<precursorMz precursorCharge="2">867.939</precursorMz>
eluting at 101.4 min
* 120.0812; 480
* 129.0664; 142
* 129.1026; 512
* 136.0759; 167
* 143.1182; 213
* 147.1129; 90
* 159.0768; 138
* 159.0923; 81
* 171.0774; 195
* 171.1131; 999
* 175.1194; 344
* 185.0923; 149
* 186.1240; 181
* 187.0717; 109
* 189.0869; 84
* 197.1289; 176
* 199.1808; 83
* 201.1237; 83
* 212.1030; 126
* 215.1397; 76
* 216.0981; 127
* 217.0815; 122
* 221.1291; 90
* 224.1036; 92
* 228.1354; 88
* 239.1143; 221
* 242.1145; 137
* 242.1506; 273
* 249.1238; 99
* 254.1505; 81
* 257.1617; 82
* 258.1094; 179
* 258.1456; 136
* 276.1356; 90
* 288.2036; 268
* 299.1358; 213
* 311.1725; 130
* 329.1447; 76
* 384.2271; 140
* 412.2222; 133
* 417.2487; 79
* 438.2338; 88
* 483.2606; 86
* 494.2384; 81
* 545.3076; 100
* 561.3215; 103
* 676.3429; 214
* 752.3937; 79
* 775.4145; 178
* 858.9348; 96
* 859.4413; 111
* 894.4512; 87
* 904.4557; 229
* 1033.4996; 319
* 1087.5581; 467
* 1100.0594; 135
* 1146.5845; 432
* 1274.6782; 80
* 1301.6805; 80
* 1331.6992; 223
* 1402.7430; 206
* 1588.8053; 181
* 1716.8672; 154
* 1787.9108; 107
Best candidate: ASFQTLPNISDLC(+57.02)LR (prob. 99%)
Modified residues: carbamidomethylation on C13; Monoisotopic mass: 1733.8771 Da; Intensity explained: 22%; Bonds covered: 8 of 14; Taxon: Felis catus; Observed mass: 1733.863 Da; Order not shown by the fragments: A1-S2, F3-Q4, T5-L6, P7-N8, I9-S10, L12-C13
Peak annotations: 120.08 is immonium F; 159.08 is b2; 175.12 is y1; 288.20 is y2; 412.22 is int(PNIS); 561.32 is y4; 676.34 is y5; 858.93 is prec-H2O++; 859.44 is b8; 1087.56 is y9; 1301.68 is y11

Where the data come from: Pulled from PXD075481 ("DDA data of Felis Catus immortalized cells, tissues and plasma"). In terms of species, the sample is from Felis catus. The sample: material: brain tissue; health: healthy. Cleavage enzyme: trypsin. Setup: Q Exactive HF, HCD.